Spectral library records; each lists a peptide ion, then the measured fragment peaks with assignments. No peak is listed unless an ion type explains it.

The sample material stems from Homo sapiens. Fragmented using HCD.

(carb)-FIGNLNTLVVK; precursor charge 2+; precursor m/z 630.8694
147.113	246	y1
163.086	552	a1
191.081	576	b1
228.134	64	int. NL
246.181	150	y2
285.155	82	int. IGN
304.166	74	b2
345.249	62	y3
443.225	60	int. NLNT
458.330	63	y4
559.379	68	y5
673.426	157	y6
786.509	180	y7
900.548	193	y8
940.548	238	y9-17
957.571	999	y9
1070.660	218	y10
Confidence: 99%

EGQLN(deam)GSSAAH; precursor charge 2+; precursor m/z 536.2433
110.072	98	imm H
156.078	558	y1
169.062	159	b2-18
186.089	219	int. GQ
227.116	245	y2
297.122	999	b3-18
298.154	74	y3
315.133	296	b3
385.185	121	y4
410.208	62	b4-18
434.206	105	y9-18^2+
472.220	116	y5
511.229	82	y6-18
529.241	582	y6
626.258	141	y7-18
644.268	648	y7
739.345	47	y8-18
757.355	345	y8
Confidence: 99%